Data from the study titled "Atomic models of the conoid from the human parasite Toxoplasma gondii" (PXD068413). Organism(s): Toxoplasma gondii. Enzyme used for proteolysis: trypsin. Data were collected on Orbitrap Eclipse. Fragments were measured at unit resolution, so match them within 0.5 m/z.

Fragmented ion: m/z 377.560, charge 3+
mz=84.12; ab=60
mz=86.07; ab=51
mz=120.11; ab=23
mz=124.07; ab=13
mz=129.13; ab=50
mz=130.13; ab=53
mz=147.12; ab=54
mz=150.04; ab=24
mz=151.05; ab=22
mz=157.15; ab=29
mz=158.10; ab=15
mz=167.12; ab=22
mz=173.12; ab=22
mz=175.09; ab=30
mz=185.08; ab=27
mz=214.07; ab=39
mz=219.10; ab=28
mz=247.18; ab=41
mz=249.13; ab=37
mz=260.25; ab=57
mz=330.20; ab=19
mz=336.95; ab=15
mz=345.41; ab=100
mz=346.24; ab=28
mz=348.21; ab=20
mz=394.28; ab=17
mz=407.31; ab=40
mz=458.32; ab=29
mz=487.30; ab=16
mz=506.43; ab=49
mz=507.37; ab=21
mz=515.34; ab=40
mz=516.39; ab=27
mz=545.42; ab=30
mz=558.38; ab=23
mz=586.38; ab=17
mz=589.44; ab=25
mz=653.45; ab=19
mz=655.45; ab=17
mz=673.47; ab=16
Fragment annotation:
175.09 y(1) +R
345.41 y(3) +GL
173.12 y(3) 2+
545.42 y(5) +SL
515.34 b(5)
586.38 b(6) +A
157.15 y(1)-H2O
129.13 a(1)
458.32 y(4) or b(4)
655.45 y(7)-H2O or b(7)-H2O
673.47 y(7) or b(7)
86.07 imm. L/I
Match: RLTSGASLGLR (confidence 99%)
Elemental formula: C47H87N17O15
Theoretical neutral mass: 1129.6568 Da
Matched intensity: 34%
Bonds covered: 4 of 10
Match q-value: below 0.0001
Neutral mass: 1129.658 Da
Order not shown by the fragments: R1-G5, S7-L8, G9-L10